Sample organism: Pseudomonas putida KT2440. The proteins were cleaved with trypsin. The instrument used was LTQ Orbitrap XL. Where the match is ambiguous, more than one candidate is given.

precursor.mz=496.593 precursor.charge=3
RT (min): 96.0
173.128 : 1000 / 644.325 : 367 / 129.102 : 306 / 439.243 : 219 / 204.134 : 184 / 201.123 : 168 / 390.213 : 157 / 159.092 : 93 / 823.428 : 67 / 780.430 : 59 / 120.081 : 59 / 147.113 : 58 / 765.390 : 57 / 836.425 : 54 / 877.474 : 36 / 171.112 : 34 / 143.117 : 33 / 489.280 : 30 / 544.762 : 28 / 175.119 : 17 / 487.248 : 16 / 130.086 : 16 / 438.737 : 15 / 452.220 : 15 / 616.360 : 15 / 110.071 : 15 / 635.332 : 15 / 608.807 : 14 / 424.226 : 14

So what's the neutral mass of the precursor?
1486.757 Da, where the mass equals 3 times (m/z − 1.00728).

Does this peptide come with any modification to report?
No, none to report.

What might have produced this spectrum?
TVAKDHAFEVWGK (confidence 99%)

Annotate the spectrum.
173.128 is a2; 644.325 is y11++; 129.102 is y1-H2O; 204.134 is y2; 201.123 is b2; 390.213 is y3; 159.092 is Imm-W; 120.081 is Imm-F; 147.113 is y1; 765.390 is y6; 836.425 is y7; 171.112 is VA internal; 143.117 is VA-CO internal; 489.280 is y4; 544.762 is y9++; 487.248 is y8++; 130.086 is y1-NH3; 110.071 is Imm-H; 608.807 is y10++